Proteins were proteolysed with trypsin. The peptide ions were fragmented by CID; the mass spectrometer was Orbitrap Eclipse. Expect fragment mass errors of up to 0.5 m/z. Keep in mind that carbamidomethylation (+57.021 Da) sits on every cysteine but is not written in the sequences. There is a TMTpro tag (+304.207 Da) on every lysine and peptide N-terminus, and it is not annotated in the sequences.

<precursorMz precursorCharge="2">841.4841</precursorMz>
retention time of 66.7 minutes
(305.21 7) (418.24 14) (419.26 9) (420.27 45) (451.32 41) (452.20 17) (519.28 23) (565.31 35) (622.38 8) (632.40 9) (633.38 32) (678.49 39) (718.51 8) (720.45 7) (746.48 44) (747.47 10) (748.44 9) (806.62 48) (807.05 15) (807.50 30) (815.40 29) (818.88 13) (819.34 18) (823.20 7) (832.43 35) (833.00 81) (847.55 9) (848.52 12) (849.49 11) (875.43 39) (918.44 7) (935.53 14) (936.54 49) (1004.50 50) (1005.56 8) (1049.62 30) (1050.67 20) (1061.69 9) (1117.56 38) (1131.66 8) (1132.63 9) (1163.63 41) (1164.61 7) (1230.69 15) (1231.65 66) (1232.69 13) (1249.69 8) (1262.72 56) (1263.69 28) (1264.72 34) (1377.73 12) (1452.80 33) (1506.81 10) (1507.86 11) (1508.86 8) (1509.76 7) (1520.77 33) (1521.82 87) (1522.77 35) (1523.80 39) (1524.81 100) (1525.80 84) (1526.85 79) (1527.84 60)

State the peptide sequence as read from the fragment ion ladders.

The precursor at m/z 841.4841 with charge 2+ has a neutral mass of 1680.954 Da.

Start at 19.018 (water plus a proton) and follow the y series from the C-terminus:
y1 451.32: +432.30 = K(+304.21)
y2 565.31: +113.99 = N
y3 678.49: +113.18 = L/I
y4 807.50: +129.01 = E
y5 936.54: +129.04 = E
y6 1049.62: +113.08 = L/I
y7 1163.63: +114.01 = N
y8 1262.72: +99.09 = V
Subtracting the last y ion from MH+: 419.24 = D with the terminal +304.21

Reading the b ions from the N-terminus, with a proton (1.007) as the start:
b1 420.27: +419.26 = D with the terminal +304.21
b2 519.28: +99.01 = V
b3 633.38: +114.10 = N
b4 746.48: +113.10 = L/I
b5 875.43: +128.95 = E
b6 1004.50: +129.07 = E
b7 1117.56: +113.06 = L/I
b8 1231.65: +114.09 = N
MH+ less water exceeds the last b ion by 432.30, corresponding to K(+304.21)

The peptide assignment is DVNIEELNK, for which the calculated mass is 1680.954 Da. Telling L from I takes more than these masses.

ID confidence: near certain
Peak annotations: 1231.65 [b8], 1262.72 [y8], 1004.50 [b6], 936.54 [y5], 420.27 [b1], 746.48 [b4], 451.32 [y1], 1163.63 [y7], 678.49 [y3], 875.43 [b5], 1117.56 [b7], 565.31 [y2], 832.43 [parent-H2O++], 633.38 [b3], 807.50 [y4], 1049.62 [y6], 1263.69 [y8 iso1], 519.28 [b2], 1050.67 [y6 iso1], 452.20 [y1 iso1], 1232.69 [b8 iso1], 747.47 [b4 iso1], 1005.56 [b6 iso1], 918.44 [y5-H2O], 1164.61 [y7 iso1]